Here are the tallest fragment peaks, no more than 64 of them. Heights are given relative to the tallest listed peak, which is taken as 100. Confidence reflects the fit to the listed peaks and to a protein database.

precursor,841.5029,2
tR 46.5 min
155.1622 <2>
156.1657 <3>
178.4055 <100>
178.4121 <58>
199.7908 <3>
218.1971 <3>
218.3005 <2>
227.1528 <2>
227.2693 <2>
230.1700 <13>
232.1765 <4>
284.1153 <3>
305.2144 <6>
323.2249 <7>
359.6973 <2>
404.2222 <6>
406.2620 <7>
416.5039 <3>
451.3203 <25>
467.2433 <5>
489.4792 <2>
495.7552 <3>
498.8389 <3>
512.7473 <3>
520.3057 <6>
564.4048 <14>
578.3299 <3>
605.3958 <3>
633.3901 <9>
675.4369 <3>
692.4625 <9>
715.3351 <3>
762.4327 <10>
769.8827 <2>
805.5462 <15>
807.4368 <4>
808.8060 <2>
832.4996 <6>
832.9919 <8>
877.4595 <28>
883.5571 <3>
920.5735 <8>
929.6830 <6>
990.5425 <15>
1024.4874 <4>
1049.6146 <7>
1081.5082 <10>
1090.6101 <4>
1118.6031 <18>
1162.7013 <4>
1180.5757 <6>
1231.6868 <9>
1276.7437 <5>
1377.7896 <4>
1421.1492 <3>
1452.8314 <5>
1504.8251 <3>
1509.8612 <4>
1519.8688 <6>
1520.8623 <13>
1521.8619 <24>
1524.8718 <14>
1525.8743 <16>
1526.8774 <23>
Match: [TMTpro]-TNIEDLQIK[TMTpro] (near certain, 99%)
Modified residues: a TMTpro tag on the N-terminus and a TMTpro tag on K9
Formula: C62[13C]14H130N14[15N]4O23
Monoisotopic mass: 1680.9907 Da
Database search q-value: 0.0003
Protein's organism: Homo sapiens
Observed mass: 1680.991 Da
Residues the ladder does not order: none
Peak identities: whole tag 305.2144; b1 406.2620; y1 451.3203; b2 520.3057; y2 564.4048; a3 605.3958; b3 633.3901; y3-NH3 675.4369; y3 692.4625; b4 762.4327; y4 805.5462; p-H2O^2+ 832.4996; p-NH3^2+ 832.9919; b5 877.4595; y5 920.5735; b6 990.5425; y6 1049.6146; a7 1090.6101; b7 1118.6031; y7 1162.7013; b8 1231.6868; y8 1276.7437

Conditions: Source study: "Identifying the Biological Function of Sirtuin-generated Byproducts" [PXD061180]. Sample from Homo sapiens. The sample: strain: HCT116; material: cell lysate; extract: soluble fraction after 48-58 °C heat gradient; multiplexed treatments: water control, O-acetyl-ADP-ribose, ADP-ribose, nicotinamide, NAD, AMP (1 mM each). Digestion: trypsin. Instrument: Orbitrap Fusion Lumos (fragmentation by HCD).